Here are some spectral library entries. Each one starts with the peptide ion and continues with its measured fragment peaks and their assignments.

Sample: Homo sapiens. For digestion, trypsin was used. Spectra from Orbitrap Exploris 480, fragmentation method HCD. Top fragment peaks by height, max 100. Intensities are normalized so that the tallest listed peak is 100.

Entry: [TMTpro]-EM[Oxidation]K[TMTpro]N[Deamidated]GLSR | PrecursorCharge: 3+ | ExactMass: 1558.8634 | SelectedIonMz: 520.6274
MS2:
(110.0711, 7)
(112.0867, 6) imm. R-NH3
(116.0704, 5)
(120.0806, 3)
(158.0921, 11) y1-NH3
(173.1493, 3)
(175.1186, 40) y1
(230.1698, 27)
(232.1765, 6)
(233.1798, 9)
(245.1237, 11) y2-NH3
(262.1506, 4) y2
(276.2161, 4)
(305.2138, 20) tag ion
(323.2245, 23)
(335.1485, 5)
(348.2559, 10)
(376.2513, 10)
(388.2872, 9)
(406.2610, 13) a1
(432.2556, 100) y4
(448.2949, 4)
(451.3188, 27)
(461.3025, 5)
(466.2802, 3)
(470.6160, 10)
(475.3016, 3)
(484.3064, 4)
(490.2955, 5) y6++
(493.2914, 3)
(498.9604, 7)
(499.2947, 82) parent-CH4SO+++
(501.2772, 8)
(503.2865, 3)
(505.8090, 5)
(522.3563, 6)
(529.2713, 8) y5-H2O
(531.7969, 4)
(532.8146, 13)
(547.2820, 14) y5
(553.7902, 6)
(561.3250, 9)
(562.3508, 3)
(564.8141, 4) b4++
(590.3456, 8)
(591.3398, 7)
(593.3255, 4) b5++
(603.8707, 3)
(617.8670, 4)
(633.8589, 5)
(659.3617, 4)
(661.3699, 4)
(662.3678, 7)
(665.4144, 7)
(667.8709, 25)
(668.3713, 35)
(669.8756, 28)
(670.3779, 34)
(670.8791, 41)
(671.3798, 41)
(684.3751, 4) b7-H2O++
(699.8695, 5)
(700.3687, 8)
(701.8721, 6)
(702.3730, 7)
(702.8783, 12)
(736.4511, 8)
(808.4841, 4)
(811.4941, 9)
(868.5212, 3)
(878.4584, 13)
(879.4602, 16)
(879.5235, 17)
(880.5230, 22)
(882.4675, 14)
(883.5350, 22)
(884.4758, 20)
(884.5385, 35)
(885.5403, 40)
(903.4852, 5)
(904.4852, 6)
(907.5005, 5)
(908.5031, 6)
(909.5051, 6)
(1168.6173, 3) b5-NH3
(1169.6115, 4) b5-NH3 isotope
(1173.5997, 12)
(1175.5977, 13)
(1177.5986, 5)
(1179.6161, 4)
(1181.6168, 9)
(1183.6243, 11)
(1185.6371, 19) b5
(1187.6345, 16)
(1211.6179, 3)
(1213.6288, 3)
(1216.6344, 3)
(1237.6010, 3)
(1249.6399, 3)
(1251.6300, 4)
Estimated probability: 0.99

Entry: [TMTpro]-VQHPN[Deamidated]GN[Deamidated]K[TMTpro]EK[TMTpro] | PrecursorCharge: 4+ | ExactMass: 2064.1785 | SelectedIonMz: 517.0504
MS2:
(110.0711, 100) imm. H
(112.0867, 2)
(116.0704, 2)
(167.0813, 2)
(175.1185, 4)
(178.1660, 2)
(188.6470, 2)
(213.0870, 6) int. PN[Deamidated]
(213.1781, 2)
(221.0843, 2)
(221.1030, 3)
(230.1698, 8)
(232.1766, 5)
(233.1797, 6)
(235.1185, 3) int. HP
(239.0951, 1)
(249.0982, 3)
(270.1084, 2) int. PN[Deamidated]G
(305.2140, 15) tag ion
(312.6927, 2)
(313.2090, 2)
(321.2065, 4)
(323.2245, 10)
(335.2034, 7) b3++
(376.2874, 9) a1
(385.1352, 4) int. PN[Deamidated]GN[Deamidated]
(388.2874, 6)
(403.2525, 3)
(404.2821, 48) b1
(405.3120, 1)
(418.2980, 5)
(421.3086, 6)
(441.2419, 10) b5++
(451.3191, 14) y1
(460.2658, 2)
(466.2681, 15) y7+++
(481.8196, 3)
(485.3120, 2)
(489.3717, 2)
(504.3462, 7) a2
(506.8349, 10) y3++
(509.2656, 3)
(512.7934, 4) parent-NH3++++
(531.3393, 2)
(532.3405, 79) b2
(552.3678, 1)
(562.3535, 2) y2-H2O
(564.3513, 3) y4++
(570.3073, 2)
(580.3623, 6) y2
(583.3187, 1)
(592.8591, 23) y5++
(605.3573, 2) int. GN[Deamidated]K[TMTpro]
(618.8320, 4)
(619.3324, 6)
(621.3423, 3)
(625.4122, 2)
(627.3690, 3)
(630.0148, 1)
(630.3486, 2)
(635.6889, 3)
(636.0208, 8)
(637.3593, 4)
(640.8684, 2)
(641.4047, 19) a3
(642.3653, 1)
(650.3725, 31) y6++
(669.3990, 25) b3
(669.4451, 1)
(689.8941, 3) y7-H2O++
(698.8990, 24) y7++
(784.4641, 2)
(849.4252, 2)
(852.5242, 3)
(857.5488, 2)
(864.4525, 2) b5-NH3
(867.4425, 2)
(872.4659, 2)
(872.9631, 3)
(873.4600, 5)
(876.4769, 2)
(876.9780, 3)
(878.4738, 1)
(881.4846, 2) b5
(946.4854, 1)
(1024.5741, 7)
(1028.5918, 4)
(1076.5195, 1)
(1122.5874, 2)
(1138.6049, 2)
(1139.6027, 5)
(1140.6067, 7)
(1143.6237, 3)
(1144.6254, 3)
(1218.6460, 1)
(1219.6445, 2)
(1235.6575, 2)
(1236.6562, 7)
(1240.6693, 4)
(1241.6736, 4)
Estimated probability: 0.99